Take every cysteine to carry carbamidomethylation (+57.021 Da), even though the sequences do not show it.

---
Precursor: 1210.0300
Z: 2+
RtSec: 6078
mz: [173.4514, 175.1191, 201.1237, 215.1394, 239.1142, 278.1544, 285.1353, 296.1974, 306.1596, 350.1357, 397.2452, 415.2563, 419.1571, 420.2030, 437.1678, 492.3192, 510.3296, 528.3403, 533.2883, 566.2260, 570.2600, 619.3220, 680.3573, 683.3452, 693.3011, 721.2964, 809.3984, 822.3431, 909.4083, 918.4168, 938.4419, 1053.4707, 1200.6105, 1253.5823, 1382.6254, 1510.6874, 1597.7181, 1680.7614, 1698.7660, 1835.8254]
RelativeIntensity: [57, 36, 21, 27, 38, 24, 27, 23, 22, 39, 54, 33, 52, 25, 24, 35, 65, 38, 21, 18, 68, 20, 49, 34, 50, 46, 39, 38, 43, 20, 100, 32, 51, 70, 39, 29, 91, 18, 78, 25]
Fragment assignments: 175.1191 -> y1+ +R; 306.1596 -> y2+ +M; 420.2030 -> y3+ +N; 533.2883 -> y4+ +L; 680.3573 -> y5+ +F; 809.3984 -> y6+ +E; 938.4419 -> y7+ +E; 1053.4707 -> y8+ +D; 1253.5823 -> y10+ +SL; 1382.6254 -> y11+ +E; 1510.6874 -> y12+ +Q; 1597.7181 -> y13+ +S; 1698.7660 -> y14+ +T; 1835.8254 -> y15+ +H; 918.4168 -> y15++; 350.1357 -> b3+ +DAY; 437.1678 -> b4+ +S; 721.2964 -> b6+ +FH; 822.3431 -> b7+ +T; 1680.7614 -> y14-H2O+; 909.4083 -> y15-H2O++; 419.1571 -> b4-H2O+; 566.2260 -> b5-H2O+; 693.3011 -> a6+; 201.1237 -> int. SL; 239.1142 -> int. HT; 285.1353 -> int. FH
Call: DAYSFHTSQESLDEEFLNMR [0.99]
Formula: C104H151N27O38S; Theoretical neutral mass: 2418.0434 Da; Precursor mass error: +0.8 ppm; Matched intensity: 67%; Organism: Fusobacterium nucleatum; Neutral mass: 2418.045 Da

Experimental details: organism=Fusobacterium nucleatum subsp. nucleatum ATCC 23726. Conditions of this sample: strain: ATCC 23726; material: cells; genome: NZ_CP028109.1. Proteolytic enzyme: trypsin. Recorded with HCD fragmentation (instrument: Orbitrap Fusion).